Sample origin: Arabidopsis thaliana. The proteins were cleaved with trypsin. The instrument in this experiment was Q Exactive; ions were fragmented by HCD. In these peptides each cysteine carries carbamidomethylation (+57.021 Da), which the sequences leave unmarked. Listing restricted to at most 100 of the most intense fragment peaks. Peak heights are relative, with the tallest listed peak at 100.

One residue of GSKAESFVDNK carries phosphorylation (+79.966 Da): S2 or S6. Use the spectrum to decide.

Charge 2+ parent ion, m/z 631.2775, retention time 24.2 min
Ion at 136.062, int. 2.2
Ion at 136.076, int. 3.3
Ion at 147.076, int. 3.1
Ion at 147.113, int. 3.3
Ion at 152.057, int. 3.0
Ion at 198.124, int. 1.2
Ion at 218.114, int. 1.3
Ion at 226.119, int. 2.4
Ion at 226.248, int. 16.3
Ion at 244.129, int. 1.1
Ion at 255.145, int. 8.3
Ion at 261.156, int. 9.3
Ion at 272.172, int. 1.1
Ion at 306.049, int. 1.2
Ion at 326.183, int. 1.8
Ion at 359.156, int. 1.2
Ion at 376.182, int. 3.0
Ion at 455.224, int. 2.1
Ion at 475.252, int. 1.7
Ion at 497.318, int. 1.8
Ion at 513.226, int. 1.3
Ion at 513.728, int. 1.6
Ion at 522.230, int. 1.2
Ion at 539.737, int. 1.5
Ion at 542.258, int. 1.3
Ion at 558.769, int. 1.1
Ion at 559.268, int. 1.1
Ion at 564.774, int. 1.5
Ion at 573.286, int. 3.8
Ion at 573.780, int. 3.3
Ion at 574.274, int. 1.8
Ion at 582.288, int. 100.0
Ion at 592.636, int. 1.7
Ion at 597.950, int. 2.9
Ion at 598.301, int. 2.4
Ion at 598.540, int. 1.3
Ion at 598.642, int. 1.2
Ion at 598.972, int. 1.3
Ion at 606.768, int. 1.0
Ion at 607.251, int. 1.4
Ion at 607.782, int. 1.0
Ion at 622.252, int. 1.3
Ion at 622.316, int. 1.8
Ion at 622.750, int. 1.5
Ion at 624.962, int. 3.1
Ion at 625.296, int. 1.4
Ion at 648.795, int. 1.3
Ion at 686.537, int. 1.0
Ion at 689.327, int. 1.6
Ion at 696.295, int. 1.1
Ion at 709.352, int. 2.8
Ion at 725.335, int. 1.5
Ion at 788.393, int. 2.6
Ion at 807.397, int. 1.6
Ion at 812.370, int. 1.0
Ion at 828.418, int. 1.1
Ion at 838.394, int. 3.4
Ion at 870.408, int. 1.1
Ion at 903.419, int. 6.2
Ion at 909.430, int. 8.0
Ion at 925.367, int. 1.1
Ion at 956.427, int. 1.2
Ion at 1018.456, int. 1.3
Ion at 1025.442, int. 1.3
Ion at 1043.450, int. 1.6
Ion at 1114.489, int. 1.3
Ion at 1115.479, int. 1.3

Site assignment: S2 (GS[+79.9663]KAESFVDNK). The ions y6 at 709.352, y7 at 838.394 and y8 at 909.430 fit S2 and not S6.

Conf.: 0.99
Identified fragments: y1 at 147.113; y2 at 261.156; y3 at 376.182; y4 at 475.252; y5 at 622.316; y6 at 709.352; y7 at 838.394; y8 at 909.430; y8++ at 455.224; y2-NH3 at 244.129; y3-NH3 at 359.156; b3-H3PO4 at 255.145; b4-H3PO4 at 326.183; b6-H3PO4 at 542.258; b7-H3PO4 at 689.327; b8-H3PO4 at 788.393; b9-H3PO4 at 903.419; precursor-H3PO4++ at 582.288